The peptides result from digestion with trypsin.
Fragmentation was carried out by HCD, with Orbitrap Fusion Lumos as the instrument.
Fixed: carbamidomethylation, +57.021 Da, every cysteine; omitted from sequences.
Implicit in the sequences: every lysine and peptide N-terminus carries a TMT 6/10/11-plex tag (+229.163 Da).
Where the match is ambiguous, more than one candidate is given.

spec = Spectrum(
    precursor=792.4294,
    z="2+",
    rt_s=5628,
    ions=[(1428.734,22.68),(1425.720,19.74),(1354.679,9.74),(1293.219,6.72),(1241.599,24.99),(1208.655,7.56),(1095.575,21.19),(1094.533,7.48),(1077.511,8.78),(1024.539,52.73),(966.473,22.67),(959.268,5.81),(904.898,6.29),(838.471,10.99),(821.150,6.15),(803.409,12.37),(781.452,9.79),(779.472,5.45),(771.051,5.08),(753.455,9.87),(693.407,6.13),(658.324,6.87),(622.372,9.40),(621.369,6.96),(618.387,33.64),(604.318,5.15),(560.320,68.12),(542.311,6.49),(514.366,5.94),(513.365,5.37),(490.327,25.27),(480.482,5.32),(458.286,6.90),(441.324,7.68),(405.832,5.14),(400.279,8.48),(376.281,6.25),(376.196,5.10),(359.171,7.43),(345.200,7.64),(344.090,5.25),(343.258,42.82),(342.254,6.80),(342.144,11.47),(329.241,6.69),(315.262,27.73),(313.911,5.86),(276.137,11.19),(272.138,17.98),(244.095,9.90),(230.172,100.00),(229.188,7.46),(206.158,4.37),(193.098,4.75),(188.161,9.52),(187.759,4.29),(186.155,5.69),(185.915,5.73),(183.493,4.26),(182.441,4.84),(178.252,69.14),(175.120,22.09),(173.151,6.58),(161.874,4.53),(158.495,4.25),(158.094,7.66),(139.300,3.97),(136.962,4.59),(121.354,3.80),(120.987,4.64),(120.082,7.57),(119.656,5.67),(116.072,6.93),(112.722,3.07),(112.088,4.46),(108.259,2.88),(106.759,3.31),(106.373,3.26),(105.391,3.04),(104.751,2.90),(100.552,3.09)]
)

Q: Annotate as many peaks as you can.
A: 175.120 -> y1 +R | 376.196 -> y3 +SN | 560.320 -> y5 +AL | 803.409 -> y8 +GAD | 966.473 -> y9 +Y | 1094.533 -> y10 +Q | 1241.599 -> y11 +F | 343.258 -> b1 +L | 490.327 -> b2 +F | 618.387 -> b3 +Q | 781.452 -> b4 +Y | 838.471 -> b5 +G | 1024.539 -> b7 +AD | 1095.575 -> b8 +A | 1208.655 -> b9 +L | 158.094 -> y1-17 | 272.138 -> y2-17 | 359.171 -> y3-17 | 542.311 -> y5-18 | 658.324 -> y6-17 | 1077.511 -> y10-17 | 315.262 -> a1 | 753.455 -> a4 | 244.095 -> internal GAD | 276.137 -> internal FQ | 112.088 -> Imm-R-17 | 120.082 -> Imm-F | 230.172 -> tag ion

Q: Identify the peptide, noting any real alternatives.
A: LFQYGADALSNR - near certain

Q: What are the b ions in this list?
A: b1, b2, b3, b4, b5, b7, b8 and b9.

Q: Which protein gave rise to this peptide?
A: UPF0758 protein Dhaf_4352 (Dhaf_4352, B8FVF5), residues 19 to 30.

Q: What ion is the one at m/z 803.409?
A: The m/z 803.409 peak is y8, meaning the last 8 residues (GADALSNR), charge 1+.